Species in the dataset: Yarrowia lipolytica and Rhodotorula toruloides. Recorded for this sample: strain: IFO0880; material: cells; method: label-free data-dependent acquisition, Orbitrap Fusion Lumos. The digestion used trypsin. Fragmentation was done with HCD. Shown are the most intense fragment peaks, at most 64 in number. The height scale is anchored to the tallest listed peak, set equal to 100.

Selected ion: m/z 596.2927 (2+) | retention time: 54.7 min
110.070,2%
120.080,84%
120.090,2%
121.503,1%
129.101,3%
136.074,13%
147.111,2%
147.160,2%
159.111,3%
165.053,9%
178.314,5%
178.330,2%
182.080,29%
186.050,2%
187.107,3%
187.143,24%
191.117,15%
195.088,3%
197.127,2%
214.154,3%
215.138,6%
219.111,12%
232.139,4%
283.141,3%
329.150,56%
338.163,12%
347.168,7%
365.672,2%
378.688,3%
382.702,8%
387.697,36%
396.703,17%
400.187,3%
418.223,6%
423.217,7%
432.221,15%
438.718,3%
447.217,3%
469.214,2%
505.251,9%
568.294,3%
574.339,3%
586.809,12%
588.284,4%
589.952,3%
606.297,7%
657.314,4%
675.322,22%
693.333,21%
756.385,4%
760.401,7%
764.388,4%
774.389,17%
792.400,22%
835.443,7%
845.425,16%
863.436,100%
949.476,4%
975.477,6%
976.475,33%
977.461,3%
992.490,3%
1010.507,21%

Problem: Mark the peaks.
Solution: 182.08 -> y1+, 329.15 -> y2+, 400.19 -> y3+, 195.09 -> b2+, 505.25 -> b6+, 606.30 -> b7+, 693.33 -> b8+, 347.17 -> b8++, 792.40 -> b9+, 396.70 -> b9++, 863.44 -> b10+, 432.22 -> b10++, 1010.51 -> b11+, 588.28 -> b7-H2O+, 675.32 -> b8-H2O+, 338.16 -> b8-H2O++, 774.39 -> b9-H2O+, 387.70 -> b9-H2O++, 845.43 -> b10-H2O+, 423.22 -> b10-H2O++, 992.49 -> b11-H2O+, 835.44 -> a10+, 159.11 -> internal-SV-CO, 187.11 -> internal-SV, 191.12 -> internal-AF-CO, 197.13 -> internal-PV, 219.11 -> internal-AF, 110.07 -> immonium H, 120.08 -> immonium F, 136.07 -> immonium Y

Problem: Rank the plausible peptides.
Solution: GHGGPVTSVAFY
Assignment confidence: 0.99